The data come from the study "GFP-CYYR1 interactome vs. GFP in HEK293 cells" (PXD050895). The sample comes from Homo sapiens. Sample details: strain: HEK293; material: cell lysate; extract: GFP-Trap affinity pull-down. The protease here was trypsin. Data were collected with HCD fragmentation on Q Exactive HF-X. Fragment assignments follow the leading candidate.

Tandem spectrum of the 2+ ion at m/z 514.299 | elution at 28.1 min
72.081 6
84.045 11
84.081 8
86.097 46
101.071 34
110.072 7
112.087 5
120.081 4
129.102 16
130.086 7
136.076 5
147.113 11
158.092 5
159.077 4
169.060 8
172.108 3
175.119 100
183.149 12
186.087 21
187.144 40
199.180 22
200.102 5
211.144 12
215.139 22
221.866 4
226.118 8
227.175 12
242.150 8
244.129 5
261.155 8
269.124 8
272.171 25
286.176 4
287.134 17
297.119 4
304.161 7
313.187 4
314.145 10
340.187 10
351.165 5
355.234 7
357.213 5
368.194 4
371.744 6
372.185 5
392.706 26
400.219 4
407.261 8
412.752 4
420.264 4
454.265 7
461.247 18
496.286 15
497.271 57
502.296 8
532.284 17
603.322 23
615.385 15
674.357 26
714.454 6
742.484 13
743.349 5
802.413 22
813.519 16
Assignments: 147.113 y1 | 261.155 y2 | 502.296 y4 | 615.385 y5 | 714.454 y6 | 186.087 b2 | 314.145 b3 | 129.102 y1-H2O | 130.086 y1-NH3 | 244.129 y2-NH3 | 372.185 y3-NH3 | 169.060 b2-NH3 | 297.119 b3-NH3 | 158.092 a2 | 72.081 imm. V | 84.045 imm. Q-NH3 | 84.081 imm. K-NH3 | 86.097 imm. L/I | 101.071 imm. Q
Proposed sequence: ANQVLLQNK (confidence 99%)
Modified residues: none
Elemental formula: C44H78N14O14
Monoisotopic mass: 1026.5822 Da
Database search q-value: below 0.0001
Organism: Homo sapiens
Probable co-eluting peptide: TIAPALVSKK (2+, m/z 514.33): 215.139 b2 | 286.176 b3 | 454.265 b5 | 742.484 y7 | 813.519 y8